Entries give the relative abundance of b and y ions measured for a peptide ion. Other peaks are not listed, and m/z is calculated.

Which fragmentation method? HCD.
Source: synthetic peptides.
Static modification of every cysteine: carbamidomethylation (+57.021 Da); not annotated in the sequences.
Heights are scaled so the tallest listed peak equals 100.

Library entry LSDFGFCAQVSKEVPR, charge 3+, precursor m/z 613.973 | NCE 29
175.119 6 y(1)
201.123 20 b(2)
272.172 13 y(2)
316.150 17 b(3)
371.240 10 y(3)
471.772 2 y(8)^2
500.283 7 y(4)
507.291 8 y(9)^2
587.306 26 y(10)^2
628.378 5 y(5)
660.840 27 y(11)^2
689.351 100 y(12)^2
715.410 25 y(6)
762.885 62 y(13)^2
814.478 27 y(7)
820.398 80 y(14)^2
863.914 79 y(15)^2
942.537 13 y(8)
1013.574 15 y(9)
1173.604 11 y(10)

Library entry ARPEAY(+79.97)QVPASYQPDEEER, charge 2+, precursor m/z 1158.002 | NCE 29
175.119 26 y(1)
228.146 65 b(2)
304.162 27 y(2)
433.204 9 y(3)
454.241 32 b(4)
562.247 72 y(4)
774.326 72 y(6)
896.366 10 b(7)
902.385 17 y(7)
995.435 99 b(8)
1065.448 9 y(8)
1152.480 8 y(9)
1163.525 22 b(10)
1320.570 100 y(11)
1413.620 8 b(12)
1541.678 46 b(13)
1753.758 30 b(15)
1861.764 9 y(15)

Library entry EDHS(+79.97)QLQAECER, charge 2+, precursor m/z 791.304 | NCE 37
175.119 59 y(1)
304.162 14 y(2)
382.136 30 b(3)
464.192 43 y(3)
593.235 28 y(4)
664.272 100 y(5)
792.331 94 y(6)
905.415 87 y(7)
1033.473 54 y(8)
1200.471 12 y(9)

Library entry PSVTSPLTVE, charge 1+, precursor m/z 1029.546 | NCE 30
148.060 5 y(1)
185.092 19 b(2)
247.129 5 y(2)
284.160 22 b(3)
348.177 18 y(3)
385.208 21 b(4)
461.261 2 y(4)
472.240 38 b(5)
558.313 100 y(5)
569.293 14 b(6)
645.345 18 y(6)
682.377 15 b(7)
746.393 3 y(7)
783.425 16 b(8)
882.493 11 b(9)

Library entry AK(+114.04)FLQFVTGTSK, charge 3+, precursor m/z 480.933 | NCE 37
147.113 16 y(1)
234.145 35 y(2)
287.671 2 b(4)^2
314.182 16 b(2)
335.193 15 y(3)
392.214 34 y(4)
461.251 36 b(3)
493.262 100 y(5)
574.335 27 b(4)
592.330 34 y(6)
702.393 18 b(5)
739.398 25 y(7)
849.462 8 b(6)
867.457 2 y(8)

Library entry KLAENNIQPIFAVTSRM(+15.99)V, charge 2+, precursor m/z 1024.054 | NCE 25
242.186 4 b(2)
313.223 7 b(3)
421.223 3 y(3)
442.266 11 b(4)
508.255 9 y(4)
556.309 5 b(5)
609.302 38 y(5)
670.352 13 b(6)
708.371 15 y(6)
779.408 24 y(7)
783.436 45 b(7)
891.997 14 b(16)^2
903.464 21 y(16)^2
911.495 81 b(8)
926.476 29 y(8)
960.006 21 y(17)^2
965.514 26 b(17)^2
1121.631 14 b(10)
1136.613 100 y(10)
1264.672 46 y(11)
1268.700 10 b(11)
1339.737 4 b(12)
1377.756 9 y(12)
1438.805 6 b(13)

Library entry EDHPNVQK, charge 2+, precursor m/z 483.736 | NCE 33
147.113 34 y(1)
245.077 2 b(2)
275.171 13 y(2)
293.171 3 y(5)^2
346.654 2 b(6)^2
361.701 31 y(6)^2
374.240 11 y(3)
382.136 45 b(3)
419.214 7 y(7)^2
479.188 2 b(4)
488.283 9 y(4)
585.336 100 y(5)
593.231 26 b(5)
692.300 27 b(6)
722.394 5 y(6)
820.358 14 b(7)
837.421 2 y(7)

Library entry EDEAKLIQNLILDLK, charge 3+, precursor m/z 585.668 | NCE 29
147.113 11 y(1)
245.077 10 b(2)
260.197 26 y(2)
301.200 5 y(5)^2
357.742 1 y(6)^2
374.119 2 b(3)
375.224 24 y(3)
464.243 1 b(8)^2
478.792 4 y(8)^2
488.308 88 y(4)
521.264 6 b(9)^2
577.806 2 b(10)^2
601.392 100 y(5)
655.924 8 y(11)^2
686.336 4 b(6)
691.443 12 y(12)^2
714.476 22 y(6)
755.964 16 y(13)^2
799.420 6 b(7)
813.477 9 y(14)^2
828.519 40 y(7)
927.478 4 b(8)
956.578 7 y(8)
1041.521 8 b(9)
1069.662 3 y(9)
1154.605 3 b(10)
1182.746 2 y(10)